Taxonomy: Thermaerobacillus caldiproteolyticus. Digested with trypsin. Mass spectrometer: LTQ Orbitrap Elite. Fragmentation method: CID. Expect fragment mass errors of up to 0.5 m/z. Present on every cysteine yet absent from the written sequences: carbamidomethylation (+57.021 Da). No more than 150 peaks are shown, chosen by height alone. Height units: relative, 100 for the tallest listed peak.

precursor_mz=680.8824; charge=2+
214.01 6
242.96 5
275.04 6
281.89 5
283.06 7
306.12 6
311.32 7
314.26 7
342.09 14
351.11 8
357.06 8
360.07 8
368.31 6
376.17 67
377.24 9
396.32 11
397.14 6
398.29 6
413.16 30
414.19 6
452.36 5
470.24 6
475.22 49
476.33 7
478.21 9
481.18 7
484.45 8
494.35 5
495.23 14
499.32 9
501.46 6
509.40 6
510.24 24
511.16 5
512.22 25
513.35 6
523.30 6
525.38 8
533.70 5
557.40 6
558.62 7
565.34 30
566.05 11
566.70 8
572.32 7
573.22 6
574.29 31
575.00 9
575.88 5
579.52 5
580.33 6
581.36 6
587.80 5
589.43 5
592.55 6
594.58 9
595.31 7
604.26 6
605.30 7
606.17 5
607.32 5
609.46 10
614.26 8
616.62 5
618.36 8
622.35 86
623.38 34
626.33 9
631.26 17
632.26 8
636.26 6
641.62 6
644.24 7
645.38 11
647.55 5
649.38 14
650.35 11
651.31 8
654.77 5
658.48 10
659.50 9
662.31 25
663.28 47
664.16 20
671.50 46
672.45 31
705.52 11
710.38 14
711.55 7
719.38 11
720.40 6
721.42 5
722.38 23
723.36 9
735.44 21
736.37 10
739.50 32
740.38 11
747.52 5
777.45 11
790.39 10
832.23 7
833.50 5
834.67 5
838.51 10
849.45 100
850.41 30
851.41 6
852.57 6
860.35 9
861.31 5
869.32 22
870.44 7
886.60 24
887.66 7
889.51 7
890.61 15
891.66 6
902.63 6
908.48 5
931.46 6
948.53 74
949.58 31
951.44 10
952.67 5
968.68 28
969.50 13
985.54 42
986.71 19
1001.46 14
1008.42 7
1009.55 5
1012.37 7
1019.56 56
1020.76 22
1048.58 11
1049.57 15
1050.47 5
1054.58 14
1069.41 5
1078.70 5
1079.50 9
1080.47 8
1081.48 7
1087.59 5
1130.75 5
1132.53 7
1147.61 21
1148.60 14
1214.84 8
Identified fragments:
m/z 376.17: y(3)
m/z 475.22: y(4)
m/z 622.35: y(5)
m/z 735.44: y(6)
m/z 849.45: y(7)
m/z 948.53: y(8)
m/z 1019.56: y(9)
m/z 510.24: y(9)²⁺
m/z 1147.61: y(10)
m/z 574.29: y(10)²⁺
m/z 214.01: b(2)
m/z 342.09: b(3)
m/z 413.16: b(4)
m/z 512.22: b(5)
m/z 626.33: b(6)
m/z 739.50: b(7)
m/z 985.54: b(9)
m/z 605.30: y(5)-NH3
m/z 931.46: y(8)-NH3
m/z 495.23: b(5)-NH3
m/z 722.38: b(7)-NH3
m/z 869.32: b(8)-NH3
m/z 671.50: precursor-H2O²⁺
m/z 377.24: y(3)+i
m/z 414.19: b(4)+i
m/z 476.33: y(4)+i
m/z 513.35: b(5)+i
m/z 623.38: y(5)+i
m/z 723.36: b(7)-NH3+i
m/z 736.37: y(6)+i
m/z 740.38: b(7)+i
m/z 850.41: y(7)+i
m/z 870.44: b(8)-NH3+i
m/z 949.58: y(8)+i
m/z 986.71: b(9)+i
m/z 1148.60: y(10)+i
Proposed peptide: VNQAVNIFVTQK, 99%
Chemical formula: C61H101N17O18; Theoretical neutral mass: 1359.7510 Da; Mass error: -0.6 ppm; Share of listed intensity explained: 49%; From protein: Probable sugar-binding periplasmic protein (HNR31_001300, A0A7V9Z5Y5); Residues: 401-412; Taxon: Thermaerobacillus caldiproteolyticus; Neutral mass: 1359.750 Da